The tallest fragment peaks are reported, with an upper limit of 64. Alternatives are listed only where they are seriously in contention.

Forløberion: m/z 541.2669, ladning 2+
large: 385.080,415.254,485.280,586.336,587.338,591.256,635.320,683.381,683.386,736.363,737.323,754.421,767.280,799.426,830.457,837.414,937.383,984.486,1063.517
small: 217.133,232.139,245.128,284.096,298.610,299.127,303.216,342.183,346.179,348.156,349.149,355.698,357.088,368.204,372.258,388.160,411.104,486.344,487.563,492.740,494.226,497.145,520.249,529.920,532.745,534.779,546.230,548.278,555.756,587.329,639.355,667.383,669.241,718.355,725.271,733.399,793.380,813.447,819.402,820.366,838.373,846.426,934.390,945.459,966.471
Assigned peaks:
548.278  y4
635.320  y5
736.363  y6
837.414  y7
984.486  y8
492.740  y8++
245.128  b2
346.179  b3
718.355  y6-H2O
819.402  y7-H2O
966.471  y8-H2O
217.133  a2
388.160  int(SYH)
Proposed peptides:
1. PFTTSYHTK [almost certain, 99%]
Mods: none; Elemental formula: C50H72N12O15; Monoisotopic mass: 1080.5240 Da; Error: -4.4 ppm; Backbone bonds with an ion: 5 of 8; Specificity: one end was not made by the enzyme

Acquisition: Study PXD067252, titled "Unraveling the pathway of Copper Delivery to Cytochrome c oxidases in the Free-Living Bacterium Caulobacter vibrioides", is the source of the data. This sample is of Caulobacter vibrioides NA1000 origin. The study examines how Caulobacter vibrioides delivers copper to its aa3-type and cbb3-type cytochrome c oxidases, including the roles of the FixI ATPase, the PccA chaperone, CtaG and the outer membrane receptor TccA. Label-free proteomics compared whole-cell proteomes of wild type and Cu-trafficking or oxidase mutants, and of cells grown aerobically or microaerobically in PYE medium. Conditions of this sample: strain: NA1000; material: whole cells. The digest was prepared with trypsin. These spectra were measured on timsTOF Pro.